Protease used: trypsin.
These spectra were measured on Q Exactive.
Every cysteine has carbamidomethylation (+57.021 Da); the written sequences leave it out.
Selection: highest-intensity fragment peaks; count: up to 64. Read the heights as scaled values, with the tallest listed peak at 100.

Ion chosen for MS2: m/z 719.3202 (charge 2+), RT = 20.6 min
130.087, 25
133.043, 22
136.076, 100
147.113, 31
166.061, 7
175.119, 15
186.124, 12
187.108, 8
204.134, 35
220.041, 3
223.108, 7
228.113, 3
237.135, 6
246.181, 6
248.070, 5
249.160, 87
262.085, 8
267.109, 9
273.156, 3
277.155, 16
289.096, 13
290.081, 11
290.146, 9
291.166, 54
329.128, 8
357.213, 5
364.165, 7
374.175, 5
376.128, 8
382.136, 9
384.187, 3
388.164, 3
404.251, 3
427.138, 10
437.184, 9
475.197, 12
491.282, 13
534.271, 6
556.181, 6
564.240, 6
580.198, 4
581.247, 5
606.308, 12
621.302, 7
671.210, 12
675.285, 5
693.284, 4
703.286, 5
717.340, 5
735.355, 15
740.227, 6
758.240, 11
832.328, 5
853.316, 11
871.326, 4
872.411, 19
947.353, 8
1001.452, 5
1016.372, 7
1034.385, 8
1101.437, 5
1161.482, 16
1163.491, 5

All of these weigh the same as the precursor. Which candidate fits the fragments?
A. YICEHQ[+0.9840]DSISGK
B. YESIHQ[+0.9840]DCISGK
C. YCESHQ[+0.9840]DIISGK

A - YICEHQ[+0.9840]DSISGK.

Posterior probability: 99%
Peak labels: {"imm Y": 136.08, "a2+": 249.16, "y3+": 291.17, "y2+": 204.13, "y1+": 147.11, "y1-NH3+": 130.09, "imm C(cam)": 133.04, "y8+": 872.41, "y10+": 1161.48, "b2+": 277.16, "y7+": 735.36, "y5+": 491.28, "y2-H2O+": 186.12, "y6+": 606.31, "int. CE": 290.08, "int. CEH": 427.14, "int. EH": 267.11, "b3+": 437.18, "int. HQ[+0.9840]D": 382.14, "b7+": 947.35, "y2-NH3+": 187.11, "b8+": 1034.39, "int. CE-CO": 262.09, "b8-H2O+": 1016.37, "int. CEHQ[+0.9840]": 556.18, "b5+": 703.29, "y7-H2O+": 717.34, "y9+": 1001.45, "y10++": 581.25, "b6+": 832.33, "y4+": 404.25, "y3-H2O+": 273.16}